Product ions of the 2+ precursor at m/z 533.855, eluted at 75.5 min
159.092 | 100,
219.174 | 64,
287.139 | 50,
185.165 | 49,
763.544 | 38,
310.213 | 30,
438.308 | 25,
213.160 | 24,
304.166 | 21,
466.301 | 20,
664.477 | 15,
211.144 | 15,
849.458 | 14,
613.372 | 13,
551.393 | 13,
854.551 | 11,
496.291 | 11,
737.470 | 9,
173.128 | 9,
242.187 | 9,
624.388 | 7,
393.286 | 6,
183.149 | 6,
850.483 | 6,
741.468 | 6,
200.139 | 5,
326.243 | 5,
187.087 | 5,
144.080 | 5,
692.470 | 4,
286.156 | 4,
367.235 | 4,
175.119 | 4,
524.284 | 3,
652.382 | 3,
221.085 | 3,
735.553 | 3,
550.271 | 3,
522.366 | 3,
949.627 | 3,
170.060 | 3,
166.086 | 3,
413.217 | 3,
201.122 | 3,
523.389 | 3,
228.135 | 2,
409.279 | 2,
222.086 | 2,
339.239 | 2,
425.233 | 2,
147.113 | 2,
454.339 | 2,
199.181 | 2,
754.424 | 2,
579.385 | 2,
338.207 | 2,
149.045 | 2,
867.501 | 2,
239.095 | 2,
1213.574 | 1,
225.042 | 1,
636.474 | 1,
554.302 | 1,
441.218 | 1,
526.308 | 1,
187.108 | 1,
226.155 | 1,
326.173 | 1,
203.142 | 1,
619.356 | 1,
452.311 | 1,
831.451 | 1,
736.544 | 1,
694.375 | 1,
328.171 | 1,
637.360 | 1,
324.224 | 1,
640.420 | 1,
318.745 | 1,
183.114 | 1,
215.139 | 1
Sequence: VIIKPLVWV
Reliability: very strong
PTMs: none
Intensity explained: 58%
Bond coverage: 7 of 8
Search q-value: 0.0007
Source protein: Serum amyloid P-component (APCS, P02743)
Location: 215-223
Neutral mass: 1065.695 Da
Cleavage: one end was not made by the enzyme
Residues whose order the peaks leave open: V1-I2
Marked peaks: 159.092 = immonium W | 183.149 = int PL-CO | 185.165 = a2 | 211.144 = int PL | 213.160 = b2 | 226.155 = int KP | 242.187 = int IK | 286.156 = y2-H2O | 304.166 = y2 | 310.213 = int PLV | 326.243 = b3 | 339.239 = int IKP | 438.308 = int KPLV | 454.339 = b4 | 496.291 = int PLVW | 551.393 = b5 | 613.372 = y5 | 664.477 = b6 | 735.553 = a7 | 741.468 = y6 | 763.544 = b7 | 854.551 = y7 | 949.627 = b8

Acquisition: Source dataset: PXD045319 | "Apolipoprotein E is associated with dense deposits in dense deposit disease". The sample originates from Homo sapiens. Experimental condition: material: laser-microdissected glomeruli (FFPE kidney biopsy); clinical group: dense deposit disease. Enzyme: trypsin.